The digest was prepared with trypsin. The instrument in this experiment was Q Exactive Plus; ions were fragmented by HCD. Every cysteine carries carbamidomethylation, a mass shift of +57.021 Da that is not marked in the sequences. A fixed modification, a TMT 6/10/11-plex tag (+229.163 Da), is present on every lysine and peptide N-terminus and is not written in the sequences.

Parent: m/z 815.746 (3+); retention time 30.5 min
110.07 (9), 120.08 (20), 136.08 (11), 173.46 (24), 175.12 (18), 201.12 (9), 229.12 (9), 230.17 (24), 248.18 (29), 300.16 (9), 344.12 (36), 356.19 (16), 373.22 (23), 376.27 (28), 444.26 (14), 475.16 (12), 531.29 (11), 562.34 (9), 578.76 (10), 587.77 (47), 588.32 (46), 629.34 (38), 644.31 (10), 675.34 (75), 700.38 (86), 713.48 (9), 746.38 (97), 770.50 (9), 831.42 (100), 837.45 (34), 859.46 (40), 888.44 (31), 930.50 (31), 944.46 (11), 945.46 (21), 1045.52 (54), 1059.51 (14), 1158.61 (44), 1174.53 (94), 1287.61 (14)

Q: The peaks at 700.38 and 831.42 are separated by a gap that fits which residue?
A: The gap equals 131.04 and corresponds to methionine (M), which has a residue mass of 131.04.

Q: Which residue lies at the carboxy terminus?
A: R, that is, arginine.

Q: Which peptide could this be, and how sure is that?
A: AQAEAMGGNDILDALASGSAPTR (99%)

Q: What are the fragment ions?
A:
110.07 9 ?
120.08 20 ?
136.08 11 ?
173.46 24 ?
175.12 18 y(1)+
201.12 9 internal-DI-CO
229.12 9 internal-DI
230.17 24 intact tag
248.18 29 ?
300.16 9 internal-LDA
344.12 36 internal-GGND
356.19 16 y(3)-NH3+
373.22 23 y(3)+
376.27 28 ?
444.26 14 y(4)+
475.16 12 ?
531.29 11 y(5)+
562.34 9 ?
578.76 10 ?
587.77 47 ?
588.32 46 ?
629.34 38 b(4)+
644.31 10 ?
675.34 75 y(7)+
700.38 86 b(5)+
713.48 9 ?
746.38 97 y(8)+
770.50 9 ?
831.42 100 b(6)+
837.45 34 ?
859.46 40 y(9)+
888.44 31 b(7)+
930.50 31 y(10)+
944.46 11 ?
945.46 21 b(8)+
1045.52 54 y(11)+
1059.51 14 b(9)+
1158.61 44 y(12)+
1174.53 94 b(10)+
1287.61 14 b(11)+

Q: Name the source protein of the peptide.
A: GPN-loop GTPase 2 (CTHT_0034560, G0S6D8, Chaetomium thermophilum), residues 317 to 339.

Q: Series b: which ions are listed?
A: b4, b5, b6, b7, b8, b9, b10 and b11.